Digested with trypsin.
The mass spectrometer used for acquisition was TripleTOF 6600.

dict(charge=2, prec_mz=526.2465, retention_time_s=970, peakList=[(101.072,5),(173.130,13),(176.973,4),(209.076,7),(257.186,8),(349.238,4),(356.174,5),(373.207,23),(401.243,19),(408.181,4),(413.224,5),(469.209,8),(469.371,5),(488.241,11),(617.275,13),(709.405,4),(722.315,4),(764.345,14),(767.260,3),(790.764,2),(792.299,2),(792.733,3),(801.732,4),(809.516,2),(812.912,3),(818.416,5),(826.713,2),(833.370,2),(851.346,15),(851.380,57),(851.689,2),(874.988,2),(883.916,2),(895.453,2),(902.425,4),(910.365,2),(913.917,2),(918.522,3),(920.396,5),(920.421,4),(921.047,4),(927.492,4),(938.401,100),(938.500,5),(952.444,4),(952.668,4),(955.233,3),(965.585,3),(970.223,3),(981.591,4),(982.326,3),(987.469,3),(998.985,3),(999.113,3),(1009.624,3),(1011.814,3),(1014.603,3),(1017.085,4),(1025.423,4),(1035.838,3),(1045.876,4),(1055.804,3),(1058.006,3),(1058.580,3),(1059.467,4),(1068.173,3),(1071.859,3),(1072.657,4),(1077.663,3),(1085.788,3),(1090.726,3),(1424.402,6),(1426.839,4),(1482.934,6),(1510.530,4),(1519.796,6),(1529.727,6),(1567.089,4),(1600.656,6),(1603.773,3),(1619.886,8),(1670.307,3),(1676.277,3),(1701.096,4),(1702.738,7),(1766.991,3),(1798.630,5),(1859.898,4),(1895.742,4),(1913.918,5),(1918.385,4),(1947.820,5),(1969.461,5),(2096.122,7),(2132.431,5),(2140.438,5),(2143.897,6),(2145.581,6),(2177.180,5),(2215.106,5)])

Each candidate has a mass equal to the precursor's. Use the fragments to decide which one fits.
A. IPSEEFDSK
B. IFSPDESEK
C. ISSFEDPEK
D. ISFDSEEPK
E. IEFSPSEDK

ISSFEDPEK, labeled C. Matched b and y ions stand at 1 for A, 1 for B, 6 for C, 3 for D and 1 for E.

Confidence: 0.99
What each peak is: 938.401 -> y8 | 851.380 -> y7 | 373.207 -> y3 | 764.345 -> y6 | 173.130 -> a2 | 617.275 -> y5 | 488.241 -> y4 | 920.396 -> y8-H2O | 833.370 -> y7-H2O